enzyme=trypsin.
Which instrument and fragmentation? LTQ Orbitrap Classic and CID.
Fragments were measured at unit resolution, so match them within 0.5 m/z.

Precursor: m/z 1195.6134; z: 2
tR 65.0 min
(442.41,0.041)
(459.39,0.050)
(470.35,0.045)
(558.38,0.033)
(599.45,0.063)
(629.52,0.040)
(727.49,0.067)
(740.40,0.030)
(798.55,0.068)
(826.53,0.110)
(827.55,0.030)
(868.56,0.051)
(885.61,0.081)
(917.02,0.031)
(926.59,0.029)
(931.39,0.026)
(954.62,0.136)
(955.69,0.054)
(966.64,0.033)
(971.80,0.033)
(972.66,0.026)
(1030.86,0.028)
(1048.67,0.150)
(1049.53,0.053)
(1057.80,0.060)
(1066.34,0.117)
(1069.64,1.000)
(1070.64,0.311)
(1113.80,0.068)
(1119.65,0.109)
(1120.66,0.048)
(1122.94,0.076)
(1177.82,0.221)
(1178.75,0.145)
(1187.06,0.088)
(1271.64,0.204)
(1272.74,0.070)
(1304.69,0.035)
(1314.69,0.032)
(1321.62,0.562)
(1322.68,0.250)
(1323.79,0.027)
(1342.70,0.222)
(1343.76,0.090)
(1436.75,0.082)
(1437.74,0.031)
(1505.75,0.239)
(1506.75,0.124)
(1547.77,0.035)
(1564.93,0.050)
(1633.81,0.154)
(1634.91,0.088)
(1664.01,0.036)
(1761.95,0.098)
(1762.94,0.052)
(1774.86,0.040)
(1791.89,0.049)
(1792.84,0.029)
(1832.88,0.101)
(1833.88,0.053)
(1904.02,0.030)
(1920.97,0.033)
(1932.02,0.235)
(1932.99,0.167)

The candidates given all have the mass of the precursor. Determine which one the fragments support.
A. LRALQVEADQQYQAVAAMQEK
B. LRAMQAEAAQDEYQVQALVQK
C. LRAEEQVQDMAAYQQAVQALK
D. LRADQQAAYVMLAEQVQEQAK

C
b and y ions with a match: 2 for A, 7 for B, 30 for C and 3 for D.

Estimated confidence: very strong, 99%
Assigned peaks: 459.39 [y4], 470.35 [b4], 558.38 [y5], 599.45 [b5], 629.52 [y6], 727.49 [b6], 740.40 [y7-NH3], 798.55 [a7], 826.53 [b7], 827.55 [b7 isotope], 868.56 [y8-NH3], 885.61 [y8], 917.02 [b16++], 926.59 [a8], 954.62 [b8], 955.69 [b8 isotope], 1048.67 [y9], 1049.53 [y9 isotope], 1066.34 [b19++], 1069.64 [b9], 1070.64 [b9 isotope], 1119.65 [y10], 1120.66 [y10 isotope], 1271.64 [b11], 1272.74 [b11 isotope], 1304.69 [y12-NH3], 1314.69 [a12], 1321.62 [y12], 1322.68 [y12 isotope], 1342.70 [b12], 1343.76 [b12 isotope], 1436.75 [y13], 1437.74 [y13 isotope], 1505.75 [b13], 1506.75 [b13 isotope], 1547.77 [y14-NH3], 1564.93 [y14], 1633.81 [b14], 1634.91 [b14 isotope], 1664.01 [y15], 1761.95 [b15], 1762.94 [b15 isotope], 1774.86 [y16-NH3], 1791.89 [y16], 1792.84 [y16 isotope], 1832.88 [b16], 1833.88 [b16 isotope], 1920.97 [y17], 1932.02 [b17], 1932.99 [b17 isotope]